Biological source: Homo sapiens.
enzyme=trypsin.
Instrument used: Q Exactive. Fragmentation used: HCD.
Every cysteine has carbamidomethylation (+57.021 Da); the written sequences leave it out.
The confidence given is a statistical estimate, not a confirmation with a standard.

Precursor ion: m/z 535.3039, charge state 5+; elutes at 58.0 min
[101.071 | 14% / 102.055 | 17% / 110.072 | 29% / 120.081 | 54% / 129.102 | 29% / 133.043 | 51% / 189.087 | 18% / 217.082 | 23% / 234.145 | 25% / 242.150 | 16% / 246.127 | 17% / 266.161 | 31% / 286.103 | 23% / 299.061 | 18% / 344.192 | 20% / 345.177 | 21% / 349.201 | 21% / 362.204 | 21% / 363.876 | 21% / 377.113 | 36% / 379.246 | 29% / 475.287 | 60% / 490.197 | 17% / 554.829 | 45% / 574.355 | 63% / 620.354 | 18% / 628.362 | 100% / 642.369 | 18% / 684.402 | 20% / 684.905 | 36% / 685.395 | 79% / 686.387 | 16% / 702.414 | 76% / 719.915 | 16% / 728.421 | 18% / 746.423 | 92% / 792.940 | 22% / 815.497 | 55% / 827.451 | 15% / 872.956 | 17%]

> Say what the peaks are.
  628.36 b10++
  702.41 y6
  574.36 y5
  475.29 y4
  815.50 y7
  120.08 Imm-F
  133.04 Imm-C(cam)
  554.83 b9++
  684.91 b11++
  377.11 internal SEC
  266.16 b2
  379.25 b3
  110.07 Imm-H
  129.10 y1-H2O
  234.15 y2
  217.08 internal SE
  792.94 b13++
  362.20 y3
  345.18 y3-NH3
  684.40 y6-H2O
  344.19 y3-H2O
  189.09 internal SE-CO
  728.42 b12++
  872.96 b14++
  490.20 internal ISEC
  102.06 Imm-E
  242.15 internal IQ
  719.92 b12-NH3++
  101.07 Imm-Q

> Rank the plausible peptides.
HKIPVKYLEFISECIIQVLQSK (confidence 0.99)